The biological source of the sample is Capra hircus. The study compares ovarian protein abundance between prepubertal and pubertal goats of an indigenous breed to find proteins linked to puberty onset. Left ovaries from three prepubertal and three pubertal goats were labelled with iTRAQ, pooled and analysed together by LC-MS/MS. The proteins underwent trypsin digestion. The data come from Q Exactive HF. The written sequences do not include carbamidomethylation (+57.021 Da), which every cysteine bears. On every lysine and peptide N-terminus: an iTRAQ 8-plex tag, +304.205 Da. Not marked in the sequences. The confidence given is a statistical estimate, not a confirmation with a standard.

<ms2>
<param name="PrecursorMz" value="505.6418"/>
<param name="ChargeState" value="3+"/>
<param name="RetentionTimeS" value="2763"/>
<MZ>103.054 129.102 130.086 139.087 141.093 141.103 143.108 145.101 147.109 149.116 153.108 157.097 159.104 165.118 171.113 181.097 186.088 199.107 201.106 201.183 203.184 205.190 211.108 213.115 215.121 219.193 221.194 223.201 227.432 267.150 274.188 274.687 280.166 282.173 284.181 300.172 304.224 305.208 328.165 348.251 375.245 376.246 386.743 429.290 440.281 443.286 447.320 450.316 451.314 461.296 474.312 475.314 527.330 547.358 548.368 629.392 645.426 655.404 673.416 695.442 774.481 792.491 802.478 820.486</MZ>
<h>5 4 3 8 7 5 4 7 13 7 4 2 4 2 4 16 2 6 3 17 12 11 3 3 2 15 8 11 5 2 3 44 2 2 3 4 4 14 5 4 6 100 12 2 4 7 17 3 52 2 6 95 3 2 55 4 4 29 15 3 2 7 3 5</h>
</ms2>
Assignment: AVPTFFPK, probability 0.99
Mods: only the fixed ones
Elemental formula: C60[13C]14H115N15[15N]2O16
Calculated mass: 1513.9118 Da
Precursor mass error: -5.4 ppm
Cleavages seen: 6 of 7
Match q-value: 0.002
Observed mass: 1513.904 Da
Order taken from the database: P3-T4
Ions assigned:
  171.113 PT-CO internal
  181.097 PT-H2O internal
  199.107 PT internal
  274.687 y2++
  305.208 intact tag
  348.251 a1+
  376.246 b1+
  447.320 a2+
  451.314 y1+
  475.314 b2+
  548.368 y2+
  655.404 b4-H2O+
  673.416 b4+
  695.442 y3+
  792.491 a5+
  802.478 b5-H2O+
  820.486 b5+